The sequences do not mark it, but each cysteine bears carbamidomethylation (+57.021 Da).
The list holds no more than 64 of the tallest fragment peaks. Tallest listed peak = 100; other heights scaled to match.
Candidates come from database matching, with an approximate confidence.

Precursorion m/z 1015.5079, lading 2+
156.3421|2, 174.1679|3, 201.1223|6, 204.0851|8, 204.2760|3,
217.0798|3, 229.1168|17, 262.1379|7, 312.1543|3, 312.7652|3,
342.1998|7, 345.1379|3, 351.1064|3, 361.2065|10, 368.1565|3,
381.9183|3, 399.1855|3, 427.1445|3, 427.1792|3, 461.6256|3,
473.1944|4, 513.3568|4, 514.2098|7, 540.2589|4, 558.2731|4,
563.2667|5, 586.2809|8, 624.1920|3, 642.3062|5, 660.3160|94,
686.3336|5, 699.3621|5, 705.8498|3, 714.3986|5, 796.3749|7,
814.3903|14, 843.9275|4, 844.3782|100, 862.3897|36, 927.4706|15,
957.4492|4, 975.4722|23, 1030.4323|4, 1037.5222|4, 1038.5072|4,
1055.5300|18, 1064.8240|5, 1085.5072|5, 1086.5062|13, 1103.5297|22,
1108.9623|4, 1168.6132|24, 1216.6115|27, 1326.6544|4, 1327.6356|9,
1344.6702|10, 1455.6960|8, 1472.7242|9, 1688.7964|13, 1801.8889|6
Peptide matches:
1. VELSEQQLQLW(ox)PSDVDK 0.90
Mods: oxidation on W11 | Elemental formula: C89H140N22O32 | Theoretical neutral mass: 2029.0004 Da | Explained intensity: 85% | Backbone bonds with an ion: 12 of 16 | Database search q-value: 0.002 | Protein match: 2',3'-cyclic-nucleotide 3'-phosphodiesterase (CNP, P09543) | Location: 300-316 | Species: Homo sapiens
Assignments: a(2) (201.1223), int. SE (217.0798), b(2) (229.1168), y(2) (262.1379), b(3) (342.1998), int. SEQ (345.1379), y(3) (361.2065), int. PSDV (399.1855), int. SEQQ (473.1944), int. PSDVD (514.2098), b(5)-H2O (540.2589), b(5) (558.2731), y(5) (563.2667), y(6)-H2O (642.3062), y(6) (660.3160), b(6) (686.3336), b(7)-H2O (796.3749), b(7) (814.3903), y(7)-H2O (844.3782), y(7) (862.3897), b(8) (927.4706), y(8) (975.4722), b(9)-H2O (1037.5222), b(9)-NH3 (1038.5072), b(9) (1055.5300), y(9)-NH3 (1086.5062), y(9) (1103.5297), b(10) (1168.6132), y(10) (1216.6115), y(11)-H2O (1326.6544), y(11)-NH3 (1327.6356), y(11) (1344.6702), y(12)-NH3 (1455.6960), y(12) (1472.7242), y(14) (1688.7964), y(15) (1801.8889)

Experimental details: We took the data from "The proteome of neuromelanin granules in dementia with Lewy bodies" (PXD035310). This one is from Homo sapiens. The proteins underwent trypsin digestion. The peptide ions were fragmented by HCD; the mass spectrometer was Orbitrap Fusion Lumos.